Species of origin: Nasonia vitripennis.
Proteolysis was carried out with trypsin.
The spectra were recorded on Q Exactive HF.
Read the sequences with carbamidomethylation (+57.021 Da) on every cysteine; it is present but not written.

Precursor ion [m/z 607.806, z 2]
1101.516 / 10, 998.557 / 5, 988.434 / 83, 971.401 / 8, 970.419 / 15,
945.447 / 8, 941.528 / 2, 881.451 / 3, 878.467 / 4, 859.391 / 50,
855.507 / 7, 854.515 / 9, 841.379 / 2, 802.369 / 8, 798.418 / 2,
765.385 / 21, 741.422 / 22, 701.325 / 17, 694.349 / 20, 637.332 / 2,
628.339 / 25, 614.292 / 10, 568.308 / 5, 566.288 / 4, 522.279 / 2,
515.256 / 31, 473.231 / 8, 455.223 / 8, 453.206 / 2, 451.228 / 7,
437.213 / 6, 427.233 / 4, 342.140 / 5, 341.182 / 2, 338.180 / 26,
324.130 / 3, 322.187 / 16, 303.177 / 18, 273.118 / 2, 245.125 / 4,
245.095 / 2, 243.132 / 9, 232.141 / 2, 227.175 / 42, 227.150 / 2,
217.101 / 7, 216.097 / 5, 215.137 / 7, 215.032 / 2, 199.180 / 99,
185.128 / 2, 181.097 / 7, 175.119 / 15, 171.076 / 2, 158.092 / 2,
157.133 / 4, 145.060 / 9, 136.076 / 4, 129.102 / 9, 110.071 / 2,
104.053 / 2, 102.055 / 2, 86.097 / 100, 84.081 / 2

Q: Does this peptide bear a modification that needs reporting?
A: Nope.

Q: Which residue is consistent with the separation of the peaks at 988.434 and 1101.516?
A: They sit 113.082 apart, and that matches leucine or isoleucine (L/I) (residue mass 113.084).

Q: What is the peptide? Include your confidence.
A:
#1 LLEGTSYEFR: 0.99

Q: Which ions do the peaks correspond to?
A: {"175.119": "y1 +R", "322.187": "y2 +F", "451.228": "y3 +E", "614.292": "y4 +Y", "701.325": "y5 +S", "802.369": "y6 +T", "859.391": "y7 +G", "988.434": "y8 +E", "1101.516": "y9 +L", "227.175": "b2 +LL", "158.092": "y1-NH3", "841.379": "y7-H2O", "970.419": "y8-H2O", "971.401": "y8-NH3", "199.180": "a2", "215.137": "int. LE-CO", "243.132": "int. LE", "86.097": "imm L/I", "102.055": "imm E", "136.076": "imm Y"}
Further peaks fit a co-eluting peptide: SGAGSLLLPDGAR, 2+, precursor 607.33. Ions: b2 145.060, b3 216.097, b4 273.118, y3 303.177, b6 473.231, y5 515.256, y6 628.339, y7 741.422, y10 998.557